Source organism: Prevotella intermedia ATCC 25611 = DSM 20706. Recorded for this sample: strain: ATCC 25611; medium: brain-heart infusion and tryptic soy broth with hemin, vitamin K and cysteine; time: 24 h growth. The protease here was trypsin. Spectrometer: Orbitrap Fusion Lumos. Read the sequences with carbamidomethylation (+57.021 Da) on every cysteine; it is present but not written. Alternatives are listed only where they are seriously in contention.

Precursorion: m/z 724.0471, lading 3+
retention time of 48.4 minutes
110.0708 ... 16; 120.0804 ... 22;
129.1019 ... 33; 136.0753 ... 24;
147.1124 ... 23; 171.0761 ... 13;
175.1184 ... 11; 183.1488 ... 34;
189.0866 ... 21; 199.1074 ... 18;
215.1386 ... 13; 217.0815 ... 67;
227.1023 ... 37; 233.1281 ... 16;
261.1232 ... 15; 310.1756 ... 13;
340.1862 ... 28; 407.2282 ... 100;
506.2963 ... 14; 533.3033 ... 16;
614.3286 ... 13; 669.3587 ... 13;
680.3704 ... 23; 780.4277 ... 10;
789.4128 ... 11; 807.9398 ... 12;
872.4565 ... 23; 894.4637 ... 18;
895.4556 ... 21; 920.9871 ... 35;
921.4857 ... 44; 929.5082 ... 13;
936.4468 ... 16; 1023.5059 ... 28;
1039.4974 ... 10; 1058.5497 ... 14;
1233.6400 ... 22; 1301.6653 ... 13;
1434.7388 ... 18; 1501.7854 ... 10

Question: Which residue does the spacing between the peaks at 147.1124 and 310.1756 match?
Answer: Observed 163.0632, residue mass 163.0633, matched to tyrosine (Y).

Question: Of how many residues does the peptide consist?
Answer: 18 amino acid residues.

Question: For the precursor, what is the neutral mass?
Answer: 2169.119 Da. Working: subtract the proton mass 1.00728 from the m/z, then multiply by 3.

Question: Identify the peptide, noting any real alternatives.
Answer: TDLPEITVDKEFLYVPYK
Assignment confidence: 99%

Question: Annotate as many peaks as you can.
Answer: 147.11 y1, 310.18 y2, 407.23 y3, 506.30 y4, 929.51 y7, 1058.55 y8, 1301.67 y10, 807.94 y13++, 872.46 y14++, 920.99 y15++, 614.33 y15+++, 217.08 b2, 1501.79 b13, 129.10 y1-H2O, 189.09 a2, 199.11 int. PE-CO, 215.14 int. IT, 227.10 int. PE, 233.13 int. PY-CO, 261.12 int. PY, 340.19 int. LPE, 120.08 Imm-F, 136.08 Imm-Y, 921.49 y15++ 13C